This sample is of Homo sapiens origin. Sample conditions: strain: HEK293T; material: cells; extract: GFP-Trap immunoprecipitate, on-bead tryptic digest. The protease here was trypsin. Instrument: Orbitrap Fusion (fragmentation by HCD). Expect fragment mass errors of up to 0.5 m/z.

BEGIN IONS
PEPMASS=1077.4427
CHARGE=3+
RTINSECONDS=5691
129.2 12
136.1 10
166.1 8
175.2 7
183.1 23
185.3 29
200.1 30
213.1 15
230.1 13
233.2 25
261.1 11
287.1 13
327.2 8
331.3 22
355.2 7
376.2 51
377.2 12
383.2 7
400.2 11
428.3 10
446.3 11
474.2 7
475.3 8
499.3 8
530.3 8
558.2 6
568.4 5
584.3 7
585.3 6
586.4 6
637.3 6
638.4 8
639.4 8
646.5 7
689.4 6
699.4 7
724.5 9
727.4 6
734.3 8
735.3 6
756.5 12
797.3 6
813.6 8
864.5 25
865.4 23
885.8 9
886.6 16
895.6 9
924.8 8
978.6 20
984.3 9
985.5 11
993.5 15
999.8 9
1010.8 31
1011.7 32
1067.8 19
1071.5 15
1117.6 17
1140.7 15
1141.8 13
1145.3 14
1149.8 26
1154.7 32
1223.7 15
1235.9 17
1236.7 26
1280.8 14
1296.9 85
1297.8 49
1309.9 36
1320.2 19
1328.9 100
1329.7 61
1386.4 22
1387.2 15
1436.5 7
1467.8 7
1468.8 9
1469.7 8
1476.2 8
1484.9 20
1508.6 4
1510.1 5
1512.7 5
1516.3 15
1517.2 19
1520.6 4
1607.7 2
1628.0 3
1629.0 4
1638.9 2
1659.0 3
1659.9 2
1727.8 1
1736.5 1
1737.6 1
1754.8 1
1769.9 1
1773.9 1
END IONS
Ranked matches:
* AQPYDPNFYDETYDYGGFTMM[Oxidation]FDDRR [0.65]
* AQPYDPNFYDETYDYGGFTM[Oxidation]MFDDRR [0.35]
Source protein: Heterogeneous nuclear ribonucleoprotein K (HNRNPK, P61978)
Precursor neutral mass: 3229.306 Da
Ions assigned, taking the likeliest candidate:
136.1,immonium Y
166.1,y2²⁺
175.2,y1
183.1,b2-NH3
200.1,b2
331.3,y2
428.3,y3-H2O or y6²⁺
446.3,y3
558.2,b5-NH3
646.5,y10²⁺
756.5,y12²⁺
895.6,y14²⁺
1010.8,y16²⁺
1067.8,y17²⁺
1071.5,precursor-H2O³⁺
1140.7,y18-H2O²⁺
1149.8,y18²⁺
1328.9,y21²⁺
1386.4,y22²⁺
1467.8,y23²⁺
1516.3,y24²⁺